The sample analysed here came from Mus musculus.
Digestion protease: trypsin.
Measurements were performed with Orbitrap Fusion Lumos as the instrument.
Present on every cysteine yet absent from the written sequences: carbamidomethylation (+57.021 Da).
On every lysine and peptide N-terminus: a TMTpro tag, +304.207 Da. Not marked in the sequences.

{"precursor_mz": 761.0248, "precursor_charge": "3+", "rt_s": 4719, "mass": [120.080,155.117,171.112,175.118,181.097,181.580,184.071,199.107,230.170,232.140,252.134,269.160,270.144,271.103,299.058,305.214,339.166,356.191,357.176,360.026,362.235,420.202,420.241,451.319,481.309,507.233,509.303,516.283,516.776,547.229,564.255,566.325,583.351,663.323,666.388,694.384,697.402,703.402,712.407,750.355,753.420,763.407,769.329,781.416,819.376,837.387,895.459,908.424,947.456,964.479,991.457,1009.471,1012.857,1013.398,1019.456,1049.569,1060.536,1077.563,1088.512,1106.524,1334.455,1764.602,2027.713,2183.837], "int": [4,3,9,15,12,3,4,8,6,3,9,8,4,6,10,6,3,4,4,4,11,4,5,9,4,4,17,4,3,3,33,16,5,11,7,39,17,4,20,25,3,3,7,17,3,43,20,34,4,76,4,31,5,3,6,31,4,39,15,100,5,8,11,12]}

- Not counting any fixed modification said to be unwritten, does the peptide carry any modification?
  Yes, list phosphorylation on S7.

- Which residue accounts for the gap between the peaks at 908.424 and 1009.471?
  Difference 101.047, in line with threonine (T) (residue mass 101.048).

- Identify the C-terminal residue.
  Arginine, R.

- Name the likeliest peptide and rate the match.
  GFGQSNS[Phospho]LPTASSVGSGMGR
Confidence in the match: 99%

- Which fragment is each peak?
  175.118 -> y1 | 232.140 -> y2 | 420.202 -> y4 | 507.233 -> y5 | 564.255 -> y6 | 663.323 -> y7 | 750.355 -> y8 | 837.387 -> y9 | 908.424 -> y10 | 1009.471 -> y11 | 1106.524 -> y12 | 362.235 -> b1 | 509.303 -> b2 | 566.325 -> b3 | 694.384 -> b4 | 781.416 -> b5 | 895.459 -> b6 | 547.229 -> y6-17 | 819.376 -> y9-18 | 991.457 -> y11-18 | 1088.512 -> y12-18 | 763.407 -> b5-18 | 964.479 -> b7-98 | 1077.563 -> b8-98 | 481.309 -> a2 | 666.388 -> a4 | 753.420 -> a5 | 171.112 -> int(PT-28) | 181.097 -> int(PT-18) | 199.107 -> int(PT) | 252.134 -> int(PTA-18) | 270.144 -> int(PTA) | 357.176 -> int(PTAS) | 120.080 -> imm F | 305.214 -> whole tag